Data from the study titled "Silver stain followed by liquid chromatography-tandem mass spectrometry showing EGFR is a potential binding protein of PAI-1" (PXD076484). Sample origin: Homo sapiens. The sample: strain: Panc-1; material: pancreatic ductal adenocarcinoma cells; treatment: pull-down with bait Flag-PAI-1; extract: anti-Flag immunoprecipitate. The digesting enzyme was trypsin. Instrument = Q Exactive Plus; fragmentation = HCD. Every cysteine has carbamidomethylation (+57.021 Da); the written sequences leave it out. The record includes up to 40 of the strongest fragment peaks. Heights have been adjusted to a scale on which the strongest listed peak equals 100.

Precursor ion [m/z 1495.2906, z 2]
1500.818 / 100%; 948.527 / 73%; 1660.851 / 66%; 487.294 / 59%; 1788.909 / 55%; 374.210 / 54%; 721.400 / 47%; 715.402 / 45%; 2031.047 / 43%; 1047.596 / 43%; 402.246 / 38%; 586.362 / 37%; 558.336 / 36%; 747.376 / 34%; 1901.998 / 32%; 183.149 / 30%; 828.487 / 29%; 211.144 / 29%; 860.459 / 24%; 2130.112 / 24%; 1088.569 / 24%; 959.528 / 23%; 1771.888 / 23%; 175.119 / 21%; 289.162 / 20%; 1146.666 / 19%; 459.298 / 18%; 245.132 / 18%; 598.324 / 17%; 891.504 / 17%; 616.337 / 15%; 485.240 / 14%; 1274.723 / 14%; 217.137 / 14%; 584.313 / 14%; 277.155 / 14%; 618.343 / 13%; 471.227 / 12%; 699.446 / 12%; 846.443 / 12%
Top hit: LMEPIYLVEIQCPEQVVGGIYGVLNR (confidence 99%)
Mods: only the fixed ones
Calculated mass: 2988.5453 Da
Mass error: +7.1 ppm
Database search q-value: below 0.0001
Protein: Elongation factor 2 (EEF2, P13639)
Protein positions: 740-765
Order not shown by the fragments: L1-M2, E3-P4, P13-E14, G19-I20, G22-V23
Peak assignments: y(1) (175.12); y(2) (289.16); y(3) (402.25); y(5) (558.34); y(6) (721.40); y(8) (891.50); y(9) (948.53); y(10) (1047.60); y(11) (1146.67); y(12) (1274.72); y(14) (1500.82); y(15) (1660.85); y(16) (1788.91); y(17) (1902.00); y(18) (2031.05); y(19) (2130.11); b(2) (245.13); b(4) (471.23); b(5) (584.31); b(6) (747.38); b(7) (860.46); b(8) (959.53); b(9) (1088.57); y(16)-NH3 (1771.89); a(2) (217.14); int PI-CO (183.15); int PI (211.14); int IY (277.16); int PIY (374.21); int PIYL (487.29); int PIYLV (586.36); int PIYLVE (715.40)